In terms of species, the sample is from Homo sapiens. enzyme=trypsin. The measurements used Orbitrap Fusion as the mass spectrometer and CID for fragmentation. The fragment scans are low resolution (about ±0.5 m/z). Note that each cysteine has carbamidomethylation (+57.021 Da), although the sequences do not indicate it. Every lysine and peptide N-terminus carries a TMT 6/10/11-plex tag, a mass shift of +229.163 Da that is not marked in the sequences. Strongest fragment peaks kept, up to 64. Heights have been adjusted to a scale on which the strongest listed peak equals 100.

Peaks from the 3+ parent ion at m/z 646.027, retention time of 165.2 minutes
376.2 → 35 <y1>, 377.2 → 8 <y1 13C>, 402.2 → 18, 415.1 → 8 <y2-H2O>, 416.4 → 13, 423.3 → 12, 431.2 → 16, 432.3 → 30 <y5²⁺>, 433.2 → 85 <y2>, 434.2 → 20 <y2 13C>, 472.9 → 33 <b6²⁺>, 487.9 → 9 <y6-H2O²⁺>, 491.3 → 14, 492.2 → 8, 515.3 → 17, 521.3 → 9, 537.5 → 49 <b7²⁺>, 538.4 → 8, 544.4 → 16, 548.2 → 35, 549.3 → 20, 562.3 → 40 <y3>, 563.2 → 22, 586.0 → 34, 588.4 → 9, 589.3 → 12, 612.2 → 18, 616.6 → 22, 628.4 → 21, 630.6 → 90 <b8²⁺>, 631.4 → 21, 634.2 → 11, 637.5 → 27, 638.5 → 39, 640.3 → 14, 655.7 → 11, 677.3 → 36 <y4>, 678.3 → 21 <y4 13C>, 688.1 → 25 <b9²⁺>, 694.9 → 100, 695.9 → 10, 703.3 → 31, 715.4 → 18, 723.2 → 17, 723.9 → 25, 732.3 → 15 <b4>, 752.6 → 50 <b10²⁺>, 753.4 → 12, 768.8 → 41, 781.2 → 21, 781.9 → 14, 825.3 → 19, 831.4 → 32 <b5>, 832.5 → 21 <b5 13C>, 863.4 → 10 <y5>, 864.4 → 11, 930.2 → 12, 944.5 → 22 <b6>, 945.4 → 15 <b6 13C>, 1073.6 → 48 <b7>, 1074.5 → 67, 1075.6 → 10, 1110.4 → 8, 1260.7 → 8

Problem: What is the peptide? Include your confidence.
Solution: IQNFVLEWDEGK
Certainty: 99%

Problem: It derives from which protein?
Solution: Fibronectin type-III domain-containing protein 3A (FNDC3A, Q9Y2H6), residues 401 to 412.

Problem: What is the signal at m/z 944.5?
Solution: mz=944.5; ion=b6; description=the first 6 residues (IQNFVL), charge 1+